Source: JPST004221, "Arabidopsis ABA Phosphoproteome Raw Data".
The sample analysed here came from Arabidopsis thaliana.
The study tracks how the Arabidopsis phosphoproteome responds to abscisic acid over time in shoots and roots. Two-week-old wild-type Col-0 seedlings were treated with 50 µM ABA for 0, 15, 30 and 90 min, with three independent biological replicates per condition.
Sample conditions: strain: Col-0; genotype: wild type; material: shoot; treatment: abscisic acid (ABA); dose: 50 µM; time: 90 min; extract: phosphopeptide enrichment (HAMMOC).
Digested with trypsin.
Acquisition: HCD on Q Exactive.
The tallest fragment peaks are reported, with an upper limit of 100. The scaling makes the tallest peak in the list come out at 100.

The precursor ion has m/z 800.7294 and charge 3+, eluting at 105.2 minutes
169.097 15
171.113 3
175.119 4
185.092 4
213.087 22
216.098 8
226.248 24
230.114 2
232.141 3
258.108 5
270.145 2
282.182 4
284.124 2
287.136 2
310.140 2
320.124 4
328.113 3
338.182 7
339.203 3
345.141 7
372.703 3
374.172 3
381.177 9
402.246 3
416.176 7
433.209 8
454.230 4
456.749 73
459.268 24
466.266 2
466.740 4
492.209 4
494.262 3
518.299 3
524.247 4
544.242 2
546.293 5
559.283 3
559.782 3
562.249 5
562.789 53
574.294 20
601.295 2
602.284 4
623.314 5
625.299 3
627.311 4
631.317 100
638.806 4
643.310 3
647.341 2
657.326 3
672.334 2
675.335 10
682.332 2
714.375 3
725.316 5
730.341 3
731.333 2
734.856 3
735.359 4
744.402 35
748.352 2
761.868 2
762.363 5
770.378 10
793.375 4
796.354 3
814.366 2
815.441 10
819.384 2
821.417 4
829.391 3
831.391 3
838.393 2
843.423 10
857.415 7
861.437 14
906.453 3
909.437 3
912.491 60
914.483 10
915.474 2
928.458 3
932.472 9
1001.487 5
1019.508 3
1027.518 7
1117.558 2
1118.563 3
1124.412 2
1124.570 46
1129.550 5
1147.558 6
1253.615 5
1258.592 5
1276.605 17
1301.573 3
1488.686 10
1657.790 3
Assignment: LGFDLESVASQEPDPALGN(+0.98)GGLGR, probability 0.99
Monoisotopic mass: 2399.1605 Da
Precursor error: +2.5 ppm
Measured neutral mass: 2399.166 Da
Residues whose order the peaks leave open: L1-G2, F3-D4, G21-L22
Peak labels:
* 175.119 = y1
* 232.141 = y2
* 402.246 = y4
* 459.268 = y5
* 574.294 = y6
* 631.317 = y7
* 744.402 = y8
* 372.703 = y8^2+
* 815.441 = y9
* 912.491 = y10
* 456.749 = y10^2+
* 1027.518 = y11
* 1124.570 = y12
* 562.789 = y12^2+
* 1253.615 = y13
* 627.311 = y13^2+
* 734.856 = y15^2+
* 770.378 = y16^2+
* 171.113 = b2
* 433.209 = b4
* 546.293 = b5
* 675.335 = b6
* 762.363 = b7
* 861.437 = b8
* 932.472 = b9
* 1019.508 = b10
* 1147.558 = b11
* 1276.605 = b12
* 1488.686 = b14
* 682.332 = y14-H2O^2+
* 761.868 = y16-NH3^2+
* 657.326 = b6-H2O
* 843.423 = b8-H2O
* 1001.487 = b10-H2O
* 1129.550 = b11-H2O
* 1258.592 = b12-H2O
* 518.299 = a5
* 647.341 = a6
* 169.097 = int PA
* 185.092 = int PD-CO
* 213.087 = int PD
* 216.098 = int SQ
* 230.114 = int QE-CO
* 258.108 = int QE
* 282.182 = int PAL
* 284.124 = int DPA
* 287.136 = int ASQ
* 310.140 = int PDP
* 320.124 = int GFD
* 339.203 = int PALG
* 345.141 = int SQE
* 381.177 = int PDPA
* 416.176 = int ASQE
* 454.230 = int PALGN(+0.98)
* 494.262 = int PDPAL
* 735.359 = y15^2+ iso1